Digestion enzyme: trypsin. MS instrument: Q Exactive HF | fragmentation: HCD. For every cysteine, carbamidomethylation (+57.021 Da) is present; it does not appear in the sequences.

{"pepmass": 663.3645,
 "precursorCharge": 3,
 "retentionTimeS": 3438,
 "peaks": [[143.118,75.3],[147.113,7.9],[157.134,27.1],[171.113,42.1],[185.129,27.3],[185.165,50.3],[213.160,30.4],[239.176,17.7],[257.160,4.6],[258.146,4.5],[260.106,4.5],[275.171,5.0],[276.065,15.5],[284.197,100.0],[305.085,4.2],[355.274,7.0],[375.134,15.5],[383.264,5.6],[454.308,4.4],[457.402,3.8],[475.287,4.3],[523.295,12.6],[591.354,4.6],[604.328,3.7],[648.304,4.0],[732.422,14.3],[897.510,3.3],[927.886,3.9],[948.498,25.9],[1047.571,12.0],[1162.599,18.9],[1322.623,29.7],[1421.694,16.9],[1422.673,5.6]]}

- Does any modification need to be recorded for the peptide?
  No reportable modification.

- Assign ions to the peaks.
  {"147.113": "y(1)", "275.171": "y(2)", "475.287": "y(4)", "604.328": "y(5)", "732.422": "y(6)", "948.498": "y(8)", "1047.571": "y(9)", "1162.599": "y(10)", "1322.623": "y(11)", "1421.694": "y(12)", "171.113": "b(2)", "284.197": "b(3)", "383.264": "b(4)", "454.308": "b(5)", "257.160": "y(2)-H2O", "258.146": "y(2)-NH3", "143.118": "a(2)", "157.134": "int(AI-CO)", "185.129": "int(AI)", "185.165": "int(IV-CO)", "213.160": "int(IV)", "260.106": "int(VC)", "276.065": "int(CD)", "375.134": "int(VCD)"}

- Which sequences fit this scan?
  GIIVAIVCDVTDKESLQK, probability 99%

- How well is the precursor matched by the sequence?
  Calc. m/z 663.3626, error +2.9 ppm.

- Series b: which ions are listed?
  b2, b3, b4 and b5.

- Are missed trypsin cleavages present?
  n = 1; after K13.